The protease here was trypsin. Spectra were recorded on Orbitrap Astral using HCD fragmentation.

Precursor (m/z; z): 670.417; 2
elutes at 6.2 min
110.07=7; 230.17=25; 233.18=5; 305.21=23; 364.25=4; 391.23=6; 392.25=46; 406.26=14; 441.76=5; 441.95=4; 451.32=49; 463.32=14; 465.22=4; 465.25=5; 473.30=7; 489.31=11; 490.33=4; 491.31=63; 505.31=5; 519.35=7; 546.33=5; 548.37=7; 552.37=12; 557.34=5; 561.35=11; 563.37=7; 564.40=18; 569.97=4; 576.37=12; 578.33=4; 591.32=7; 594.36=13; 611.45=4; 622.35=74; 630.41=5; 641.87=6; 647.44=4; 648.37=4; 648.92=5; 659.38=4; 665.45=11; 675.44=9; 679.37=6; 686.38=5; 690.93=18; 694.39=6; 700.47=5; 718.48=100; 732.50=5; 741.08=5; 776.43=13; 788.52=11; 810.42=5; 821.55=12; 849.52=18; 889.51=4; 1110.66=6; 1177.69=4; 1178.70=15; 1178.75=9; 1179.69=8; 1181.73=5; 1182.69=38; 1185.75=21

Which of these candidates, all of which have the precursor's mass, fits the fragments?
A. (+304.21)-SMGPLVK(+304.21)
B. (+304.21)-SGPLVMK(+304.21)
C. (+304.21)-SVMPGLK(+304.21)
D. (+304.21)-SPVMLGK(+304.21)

C fits best.

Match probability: 95%
Ions assigned:
intact tag 305.21
a1 364.25
b1 392.25
y1 451.32
a2 463.32
b2-H2O 473.30
b2 491.31
y2 564.40
a3 594.36
b3 622.35
y4-H2O 700.47
y4 718.48
b5 776.43
y5 849.52
b6 889.51